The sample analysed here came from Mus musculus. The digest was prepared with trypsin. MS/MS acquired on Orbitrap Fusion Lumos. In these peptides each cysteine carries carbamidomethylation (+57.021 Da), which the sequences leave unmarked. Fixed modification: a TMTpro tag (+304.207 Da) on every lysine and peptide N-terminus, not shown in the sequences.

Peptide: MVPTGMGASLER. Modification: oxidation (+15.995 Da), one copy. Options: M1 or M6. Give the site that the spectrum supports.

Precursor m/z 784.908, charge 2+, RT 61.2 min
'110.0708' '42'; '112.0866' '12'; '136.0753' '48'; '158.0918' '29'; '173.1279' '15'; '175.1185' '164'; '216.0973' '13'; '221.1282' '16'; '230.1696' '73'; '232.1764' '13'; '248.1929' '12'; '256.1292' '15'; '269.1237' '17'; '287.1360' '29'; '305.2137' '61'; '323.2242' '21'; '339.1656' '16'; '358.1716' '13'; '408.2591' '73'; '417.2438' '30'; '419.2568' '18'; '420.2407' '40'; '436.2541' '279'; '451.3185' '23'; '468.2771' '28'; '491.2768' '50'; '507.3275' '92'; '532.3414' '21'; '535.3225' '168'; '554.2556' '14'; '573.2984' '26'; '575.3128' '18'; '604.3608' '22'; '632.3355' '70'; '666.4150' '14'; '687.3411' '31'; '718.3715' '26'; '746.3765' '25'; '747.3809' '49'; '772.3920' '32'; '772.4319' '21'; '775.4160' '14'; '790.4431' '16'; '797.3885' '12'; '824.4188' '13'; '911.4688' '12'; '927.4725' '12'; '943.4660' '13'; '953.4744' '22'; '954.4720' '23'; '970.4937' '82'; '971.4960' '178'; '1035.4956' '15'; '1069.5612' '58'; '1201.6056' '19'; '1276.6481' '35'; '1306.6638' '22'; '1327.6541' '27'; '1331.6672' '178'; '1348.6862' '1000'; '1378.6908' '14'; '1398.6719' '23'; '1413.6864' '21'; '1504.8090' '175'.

Judged by b1 at 436.2541, b2 at 535.3225 and b5 at 790.4431, the fit is to M6 and not to M1. site: M6 | peptide: MVPTGM(ox)GASLER.

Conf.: 99%
Fragment assignments: {"112.0866": "immonium R-17", "158.0918": "y1-17", "175.1185": "y1", "216.0973": "int GAS", "256.1292": "int PTG", "287.1360": "y2-17", "305.2137": "whole tag", "408.2591": "a1", "417.2438": "y3", "436.2541": "b1", "507.3275": "a2", "535.3225": "b2", "575.3128": "y5", "632.3355": "y6", "772.3920": "y8-64", "772.4319": "b5-18", "790.4431": "b5", "970.4937": "y10-64", "1069.5612": "y11-64"}